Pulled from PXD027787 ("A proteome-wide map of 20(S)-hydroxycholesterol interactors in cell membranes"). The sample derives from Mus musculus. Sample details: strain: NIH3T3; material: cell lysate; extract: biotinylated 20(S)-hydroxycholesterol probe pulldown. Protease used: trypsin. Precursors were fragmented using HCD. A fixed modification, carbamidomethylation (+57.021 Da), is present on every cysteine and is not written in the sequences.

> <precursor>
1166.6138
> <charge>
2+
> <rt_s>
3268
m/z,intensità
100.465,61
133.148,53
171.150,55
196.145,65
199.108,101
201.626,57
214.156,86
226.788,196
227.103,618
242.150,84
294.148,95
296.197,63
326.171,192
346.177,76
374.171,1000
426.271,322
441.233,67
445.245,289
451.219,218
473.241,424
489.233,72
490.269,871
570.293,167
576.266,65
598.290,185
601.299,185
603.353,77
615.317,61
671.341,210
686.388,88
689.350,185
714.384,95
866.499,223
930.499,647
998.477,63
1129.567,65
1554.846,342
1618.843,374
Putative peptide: QLPEFVPLDYSIPTEIPVM(ox)K, 0.90
Modified residues: oxidation on M19
Monoisotopic mass: 2331.2072 Da
Precursor error: +2.5 ppm
Bonds covered: 7 of 19
Residues the ladder does not order: Q1-L2, P3-F5, P7-I12, P13-E15, P17-V18, M19-K20
Fragment annotation:
y2	294.148
y4	490.269
y5	603.353
y8	930.499
y14	1618.843
b2	242.150
b5	615.317
b6	714.384
y4-CH4SO	426.271
y4-NH3	473.241
y8-CH4SO	866.499
y14-CH4SO	1554.846
b4-NH3	451.219
b5-NH3	598.290
a2	214.156
a6	686.388
int. PLD	326.171
int. PEF	374.171
int. IPTE	441.233
int. PLDY	489.233
int. PEFVP	570.293
int. PLDYS	576.266
int. PLDYSI	689.350